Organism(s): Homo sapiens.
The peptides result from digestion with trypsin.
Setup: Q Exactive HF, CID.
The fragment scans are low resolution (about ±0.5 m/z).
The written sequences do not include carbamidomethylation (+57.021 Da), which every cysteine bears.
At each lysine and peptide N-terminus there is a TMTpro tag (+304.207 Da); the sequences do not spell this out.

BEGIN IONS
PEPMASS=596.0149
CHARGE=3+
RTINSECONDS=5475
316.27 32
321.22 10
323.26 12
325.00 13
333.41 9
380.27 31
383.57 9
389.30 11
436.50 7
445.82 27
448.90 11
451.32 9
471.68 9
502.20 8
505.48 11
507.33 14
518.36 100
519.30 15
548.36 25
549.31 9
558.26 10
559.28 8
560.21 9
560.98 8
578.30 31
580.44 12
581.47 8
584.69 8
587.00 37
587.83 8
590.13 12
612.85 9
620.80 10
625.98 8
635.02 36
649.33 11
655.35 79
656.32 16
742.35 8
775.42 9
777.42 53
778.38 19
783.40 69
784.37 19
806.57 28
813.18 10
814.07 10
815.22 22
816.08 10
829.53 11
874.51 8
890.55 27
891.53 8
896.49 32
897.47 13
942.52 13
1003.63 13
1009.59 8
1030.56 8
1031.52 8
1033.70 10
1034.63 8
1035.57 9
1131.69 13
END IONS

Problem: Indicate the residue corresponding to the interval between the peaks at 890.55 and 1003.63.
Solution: A residue mass of 113.08, that of leucine or isoleucine (L/I), matches the observed gap of 113.08.

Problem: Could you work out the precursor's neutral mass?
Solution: The neutral mass is 1785.023 Da, from (m/z − 1.00728) × 3.

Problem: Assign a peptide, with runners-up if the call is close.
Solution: ATATQLLQHPFVR [99%]

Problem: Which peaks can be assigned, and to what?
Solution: 518.36 = y4, 655.35 = y5, 783.40 = y6, 777.42 = b5, 635.02 = b9 2+, 896.49 = y7, 380.27 = y9 3+, 806.57 = b12 2+, 445.82 = b6 2+, 890.55 = b6, 548.36 = b3, 784.37 = y6 isotope, 778.38 = b5 isotope, 656.32 = y5 isotope, 519.30 = y4 isotope, 1131.69 = b8, 897.47 = y7 isotope, 1003.63 = b7, 590.13 = prec-H2O 3+, 448.90 = y7 2+, 505.48 = y8 2+, 649.33 = b4, 549.31 = b3 isotope, 625.98 = b9-H2O 2+, 1009.59 = y8, 891.53 = b6 isotope

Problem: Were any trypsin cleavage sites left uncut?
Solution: Zero missed sites.